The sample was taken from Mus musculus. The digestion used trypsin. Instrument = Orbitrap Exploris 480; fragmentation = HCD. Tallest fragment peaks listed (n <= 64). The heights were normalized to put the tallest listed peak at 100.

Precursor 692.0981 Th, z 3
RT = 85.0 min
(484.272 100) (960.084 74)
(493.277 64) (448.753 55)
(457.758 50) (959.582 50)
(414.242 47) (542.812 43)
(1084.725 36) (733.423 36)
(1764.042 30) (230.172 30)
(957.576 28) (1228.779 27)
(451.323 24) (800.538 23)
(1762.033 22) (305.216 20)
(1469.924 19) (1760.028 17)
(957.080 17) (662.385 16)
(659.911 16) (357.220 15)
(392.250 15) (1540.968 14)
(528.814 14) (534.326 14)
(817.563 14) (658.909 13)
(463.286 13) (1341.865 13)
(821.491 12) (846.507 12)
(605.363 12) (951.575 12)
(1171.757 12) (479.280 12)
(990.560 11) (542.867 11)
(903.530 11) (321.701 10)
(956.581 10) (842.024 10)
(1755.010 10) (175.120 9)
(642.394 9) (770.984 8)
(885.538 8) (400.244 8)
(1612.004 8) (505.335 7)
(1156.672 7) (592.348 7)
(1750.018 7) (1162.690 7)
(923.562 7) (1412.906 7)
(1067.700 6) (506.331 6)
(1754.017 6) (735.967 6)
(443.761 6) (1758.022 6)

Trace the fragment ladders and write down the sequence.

The neutral mass calculated from the precursor m/z 692.0981 and charge 3+ is 2073.272 Da.

We read the y series from the C-terminus, starting from water plus a proton (19.018):
y1 451.323: +432.305 = K(+304.21)
y(n) 817.563: +366.240 = a gap that this step does not resolve
y(n) 1084.725: +267.162 = a gap that this step does not resolve
y(n) 1171.757: +87.032 = S
y(n) 1228.779: +57.022 = G
y(n) 1341.865: +113.086 = L/I
y(n) 1412.906: +71.041 = A
y(n) 1469.924: +57.018 = G
y(n) 1540.968: +71.044 = A
y(n) 1612.004: +71.036 = A
Between the last y ion and the whole peptide (MH+): 462.28 = possibly A + S, or G + T, after taking off the terminal +304.21 (order not shown)

From the N-terminus, the b series, with one proton (1.007) as its origin:
b1 392.250: +391.243 = S with the terminal +304.21
b2 463.286: +71.036 = A
b3 534.326: +71.040 = A
b4 605.363: +71.037 = A
b5 662.385: +57.022 = G
b6 733.423: +71.038 = A
b7 846.507: +113.084 = L/I
b8 903.530: +57.023 = G
b9 990.560: +87.030 = S

So far the sequence reads [TMTpro]-SAAAGALGS[267.162 Da][366.240 Da]K[TMTpro], with masses in place of the unread parts. L is written for L/I.

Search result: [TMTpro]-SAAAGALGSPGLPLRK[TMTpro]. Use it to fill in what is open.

PGL accounts for the 267.162 gap (calc. 267.158).
PLR accounts for the 366.240 gap (calc. 366.238).
The whole peptide comes to 2073.256 Da, against 2073.272 measured.

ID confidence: firm
Fragment ions: 1084.725 y7 | 733.423 b6 | 1228.779 y9 | 451.323 y1 | 800.538 y4-NH3 | 305.216 cleaved tag | 1469.924 y12 | 662.385 b5 | 392.250 b1 | 1540.968 y13 | 534.326 b3 | 817.563 y4 | 463.286 b2 | 1341.865 y10 | 846.507 b7 | 605.363 b4 | 1171.757 y8 | 990.560 b9 | 542.867 y7²⁺ | 903.530 b8 | 842.024 y15²⁺ | 770.984 y13²⁺ | 1612.004 y14 | 1412.906 y11 | 1067.700 y7-NH3 | 506.331 a3